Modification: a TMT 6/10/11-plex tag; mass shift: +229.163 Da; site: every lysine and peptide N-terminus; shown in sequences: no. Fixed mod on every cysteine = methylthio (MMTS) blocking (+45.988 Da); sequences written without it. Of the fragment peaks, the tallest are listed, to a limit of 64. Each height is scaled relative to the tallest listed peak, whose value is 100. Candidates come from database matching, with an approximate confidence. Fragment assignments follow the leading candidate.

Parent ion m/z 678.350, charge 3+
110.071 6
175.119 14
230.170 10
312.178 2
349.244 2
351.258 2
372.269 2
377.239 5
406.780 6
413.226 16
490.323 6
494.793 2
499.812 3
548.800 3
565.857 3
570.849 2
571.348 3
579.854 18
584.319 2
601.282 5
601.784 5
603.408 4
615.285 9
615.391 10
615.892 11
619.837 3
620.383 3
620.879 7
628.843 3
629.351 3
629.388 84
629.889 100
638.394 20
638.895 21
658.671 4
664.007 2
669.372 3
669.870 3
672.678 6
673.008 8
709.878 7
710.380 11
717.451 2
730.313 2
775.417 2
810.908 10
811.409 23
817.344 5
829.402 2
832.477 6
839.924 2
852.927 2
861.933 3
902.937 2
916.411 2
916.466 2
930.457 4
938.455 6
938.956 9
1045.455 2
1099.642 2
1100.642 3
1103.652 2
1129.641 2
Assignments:
  175.12 y1 +R
  312.18 y2 +H
  413.23 y3 +T
  615.29 y5 +SD
  730.31 y6 +D
  817.34 y7 +S
  916.41 y8 +V
  1045.46 y9 +E
  601.28 y10 2+ +R
  377.24 b1 +F
  490.32 b2 +I
  603.41 b3 +I
  717.45 b4 +N
  832.48 b5 +D
  494.79 b6 2+ +R
  709.88 b10 2+
  810.91 b12 2+ +SD
  349.24 a1
  672.68 precursor-NH3 3+
  110.07 imm H
  230.17 tag ion
  601.78 y10 2+ 13C
  673.01 precursor-NH3 3+ 13C
  710.38 b10 2+ 13C
Possible sequences:
#1 FIINDREVSDSDTHR (99%)
Theoretical neutral mass: 2032.0177 Da | Protein: Myomesin 2 (Myom2, Q14BI5) | Residues: 1049-1063 | Organism: Mus musculus | Residues whose order the peaks leave open: S11-D12

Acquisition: Sample source (organism): Mus musculus. Sample conditions: strain: C57BL/6J; material: quadriceps muscle; extract: TiO2 phosphopeptide enrichment (acetyl-lysine flow-through); sex: male; mixed groups: young, aged, aged + Corylin, pooled reference. The proteins were cleaved with trypsin. For these measurements the instrument was Orbitrap Fusion Lumos.